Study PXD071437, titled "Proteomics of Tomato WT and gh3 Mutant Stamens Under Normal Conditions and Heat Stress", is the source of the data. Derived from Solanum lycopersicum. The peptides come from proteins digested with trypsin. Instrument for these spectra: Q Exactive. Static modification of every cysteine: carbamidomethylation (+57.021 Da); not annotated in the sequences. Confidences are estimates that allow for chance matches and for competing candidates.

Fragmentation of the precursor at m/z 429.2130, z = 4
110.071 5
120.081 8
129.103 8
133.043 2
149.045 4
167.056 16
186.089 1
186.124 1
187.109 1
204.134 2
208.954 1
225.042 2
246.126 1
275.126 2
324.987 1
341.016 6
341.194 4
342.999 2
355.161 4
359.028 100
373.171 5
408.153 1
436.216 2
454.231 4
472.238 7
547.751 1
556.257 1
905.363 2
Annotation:
204.13,y2+
341.19,y3+
436.22,y8++
373.17,b3+
472.24,b4+
129.10,y1-H2O+
186.12,y2-H2O+
187.11,y2-NH3+
556.26,y10-H2O++
355.16,b3-H2O+
454.23,b4-H2O+
110.07,immonium H
Ranking: {"[+42.0106]-SKDVIEEGQAHHHGK": "90%"}
Molecular formula: C72H112N24O25
Error: -0.1 ppm
Bonds covered: 5 of 14
Protein match: Aquaporin PIP2-9 (PIP2-9, K4D1F3)
Protein positions: 2-16
Species: Solanum lycopersicum
Residues the ladder does not order: S1-D3, I5-E7, G8-H12, G14-K15